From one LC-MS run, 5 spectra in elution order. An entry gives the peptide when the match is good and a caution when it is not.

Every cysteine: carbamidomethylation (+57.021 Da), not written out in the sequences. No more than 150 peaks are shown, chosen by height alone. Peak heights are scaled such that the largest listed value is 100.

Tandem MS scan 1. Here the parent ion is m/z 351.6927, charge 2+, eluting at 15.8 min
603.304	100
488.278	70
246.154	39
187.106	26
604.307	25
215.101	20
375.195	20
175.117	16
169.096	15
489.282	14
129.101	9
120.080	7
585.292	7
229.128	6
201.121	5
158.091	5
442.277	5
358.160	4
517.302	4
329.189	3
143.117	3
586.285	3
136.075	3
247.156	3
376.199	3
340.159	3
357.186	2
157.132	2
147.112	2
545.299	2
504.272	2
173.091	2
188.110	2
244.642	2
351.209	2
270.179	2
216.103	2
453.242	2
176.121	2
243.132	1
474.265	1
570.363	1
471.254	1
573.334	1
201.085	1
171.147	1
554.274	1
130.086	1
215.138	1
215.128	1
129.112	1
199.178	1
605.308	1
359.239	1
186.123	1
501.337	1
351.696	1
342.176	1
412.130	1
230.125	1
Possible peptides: none found

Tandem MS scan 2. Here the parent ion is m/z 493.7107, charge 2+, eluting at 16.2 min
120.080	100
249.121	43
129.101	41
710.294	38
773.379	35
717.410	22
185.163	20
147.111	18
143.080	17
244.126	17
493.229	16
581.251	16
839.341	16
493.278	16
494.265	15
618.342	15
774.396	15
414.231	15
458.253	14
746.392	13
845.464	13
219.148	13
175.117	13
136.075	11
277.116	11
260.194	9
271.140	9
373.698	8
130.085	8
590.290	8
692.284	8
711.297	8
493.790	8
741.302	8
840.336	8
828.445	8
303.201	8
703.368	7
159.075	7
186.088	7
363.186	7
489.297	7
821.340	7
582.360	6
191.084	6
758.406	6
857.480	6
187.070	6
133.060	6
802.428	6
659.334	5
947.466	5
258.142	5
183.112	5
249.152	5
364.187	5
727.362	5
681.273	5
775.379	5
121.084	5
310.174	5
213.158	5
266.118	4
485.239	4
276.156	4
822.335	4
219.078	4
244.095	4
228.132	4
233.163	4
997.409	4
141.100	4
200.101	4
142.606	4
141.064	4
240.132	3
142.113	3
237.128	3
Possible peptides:
* FEESMSEK: 90%
Mods: none
Theoretical neutral mass: 985.4063 Da
Intensity explained: 39%
Taxon: Homo sapiens
Residues the ladder does not order: S4-M5
Marked peaks: 120.080: immonium F; 249.121: a2; 129.101: y1-H2O; 710.294: y6; 147.111: y1; 581.251: y5; 839.341: y7; 277.116: b2; 130.085: y1-NH3; 692.284: y6-H2O; 711.297: y6 iso1; 363.186: y3; 821.340: y7-H2O; 258.142: y2-H2O; 121.084: immonium F iso1; 276.156: y2

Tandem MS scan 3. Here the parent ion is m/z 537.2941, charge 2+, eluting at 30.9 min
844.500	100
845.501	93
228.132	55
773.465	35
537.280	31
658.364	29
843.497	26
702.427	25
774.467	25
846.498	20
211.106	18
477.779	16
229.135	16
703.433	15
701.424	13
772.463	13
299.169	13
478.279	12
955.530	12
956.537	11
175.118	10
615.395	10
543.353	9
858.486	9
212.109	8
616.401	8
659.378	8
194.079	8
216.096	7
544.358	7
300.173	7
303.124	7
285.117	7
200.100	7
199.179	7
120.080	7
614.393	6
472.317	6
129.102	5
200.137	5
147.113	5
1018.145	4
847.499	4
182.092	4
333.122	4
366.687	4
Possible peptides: unknown

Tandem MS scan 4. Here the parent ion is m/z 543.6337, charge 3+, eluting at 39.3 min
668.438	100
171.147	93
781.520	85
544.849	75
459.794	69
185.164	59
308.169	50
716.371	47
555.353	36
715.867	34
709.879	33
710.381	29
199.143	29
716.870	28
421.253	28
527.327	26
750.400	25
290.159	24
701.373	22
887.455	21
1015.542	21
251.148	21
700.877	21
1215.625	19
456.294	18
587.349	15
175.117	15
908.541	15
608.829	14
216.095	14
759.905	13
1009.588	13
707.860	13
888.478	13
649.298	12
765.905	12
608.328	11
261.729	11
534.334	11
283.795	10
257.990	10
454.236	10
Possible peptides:
* VVSQSLQHYLELGR: 60%
Marked peaks: 171.147: a2; 716.371: y12++ iso1; 715.867: y12++; 199.143: b2; 716.870: y12++ iso2; 750.400: y6; 887.455: y7; 1015.542: y8; 1215.625: y10; 587.349: y5; 175.117: y1; 608.829: y10++ iso1; 608.328: y10++

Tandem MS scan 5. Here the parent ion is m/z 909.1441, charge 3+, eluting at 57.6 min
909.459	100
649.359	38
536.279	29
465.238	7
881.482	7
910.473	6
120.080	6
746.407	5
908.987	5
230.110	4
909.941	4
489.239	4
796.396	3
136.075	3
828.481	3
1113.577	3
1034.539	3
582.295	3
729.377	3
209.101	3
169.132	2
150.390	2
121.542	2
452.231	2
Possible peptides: no peptide assigned

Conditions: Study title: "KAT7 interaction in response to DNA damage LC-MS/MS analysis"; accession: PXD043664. The sample comes from Homo sapiens. Sample conditions: strain: HCT116; material: cells, KAT7 immunoprecipitate; extract: anti-KAT7 immunoprecipitation. The digestion used trypsin. Data were collected with HCD fragmentation on Orbitrap Exploris 480.